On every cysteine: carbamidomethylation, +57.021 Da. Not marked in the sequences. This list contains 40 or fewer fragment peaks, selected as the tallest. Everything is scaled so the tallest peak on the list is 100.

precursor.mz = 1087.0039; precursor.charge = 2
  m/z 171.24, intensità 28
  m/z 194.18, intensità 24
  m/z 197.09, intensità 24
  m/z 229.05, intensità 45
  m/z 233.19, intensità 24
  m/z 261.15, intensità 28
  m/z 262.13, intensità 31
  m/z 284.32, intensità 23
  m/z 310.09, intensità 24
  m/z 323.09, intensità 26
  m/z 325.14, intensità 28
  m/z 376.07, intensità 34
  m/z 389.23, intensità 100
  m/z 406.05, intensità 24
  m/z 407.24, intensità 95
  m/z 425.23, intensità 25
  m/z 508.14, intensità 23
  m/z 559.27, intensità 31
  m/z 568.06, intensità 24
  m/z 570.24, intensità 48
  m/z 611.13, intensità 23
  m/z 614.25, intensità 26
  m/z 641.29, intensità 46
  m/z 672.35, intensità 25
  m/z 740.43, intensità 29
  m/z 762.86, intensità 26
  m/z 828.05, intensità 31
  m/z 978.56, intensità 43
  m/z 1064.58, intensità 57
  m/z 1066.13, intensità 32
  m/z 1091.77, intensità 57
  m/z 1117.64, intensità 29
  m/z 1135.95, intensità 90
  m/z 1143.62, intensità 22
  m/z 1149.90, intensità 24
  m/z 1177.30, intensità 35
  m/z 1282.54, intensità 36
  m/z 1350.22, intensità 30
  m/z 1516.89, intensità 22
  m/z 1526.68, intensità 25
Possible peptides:
1) NNFLCNVDNNEVVAYPYK - 99%
Chemical formula: C96H141N25O31S | Monoisotopic mass: 2171.9946 Da | Mass error: -0.6 ppm | Share of listed intensity explained: 32% | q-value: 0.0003 | Source protein: Lipoprotein (Tery_2823, Q110S5) | Observed mass: 2171.993 Da | Order not fixed by the main ion series: L4-C5, N6-V12, Y17-K18
Peaks accounted for:
  m/z 171.24, intensità 28 <?>
  m/z 194.18, intensità 24 <?>
  m/z 197.09, intensità 24 <?>
  m/z 229.05, intensità 45 <b2>
  m/z 233.19, intensità 24 <?>
  m/z 261.15, intensità 28 <?>
  m/z 262.13, intensità 31 <?>
  m/z 284.32, intensità 23 <?>
  m/z 310.09, intensità 24 <y2>
  m/z 323.09, intensità 26 <?>
  m/z 325.14, intensità 28 <?>
  m/z 376.07, intensità 34 <b3>
  m/z 389.23, intensità 100 <y3-H2O>
  m/z 406.05, intensità 24 <?>
  m/z 407.24, intensità 95 <y3>
  m/z 425.23, intensità 25 <?>
  m/z 508.14, intensità 23 <?>
  m/z 559.27, intensità 31 <?>
  m/z 568.06, intensità 24 <?>
  m/z 570.24, intensità 48 <y4>
  m/z 611.13, intensità 23 <?>
  m/z 614.25, intensità 26 <?>
  m/z 641.29, intensità 46 <y5>
  m/z 672.35, intensità 25 <?>
  m/z 740.43, intensità 29 <y6>
  m/z 762.86, intensità 26 <y13++>
  m/z 828.05, intensità 31 <?>
  m/z 978.56, intensità 43 <?>
  m/z 1064.58, intensità 57 <?>
  m/z 1066.13, intensità 32 <?>
  m/z 1091.77, intensità 57 <?>
  m/z 1117.64, intensità 29 <?>
  m/z 1135.95, intensità 90 <?>
  m/z 1143.62, intensità 22 <?>
  m/z 1149.90, intensità 24 <?>
  m/z 1177.30, intensità 35 <?>
  m/z 1282.54, intensità 36 <?>
  m/z 1350.22, intensità 30 <?>
  m/z 1516.89, intensità 22 <?>
  m/z 1526.68, intensità 25 <?>

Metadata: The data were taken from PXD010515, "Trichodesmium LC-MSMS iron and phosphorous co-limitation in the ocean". This sample is of Trichodesmium erythraeum IMS101 origin. Conditions of this sample: strain: IMS101. Proteolysis: trypsin. Instrument = Orbitrap Fusion. The fragment scans are low resolution (about ±0.5 m/z).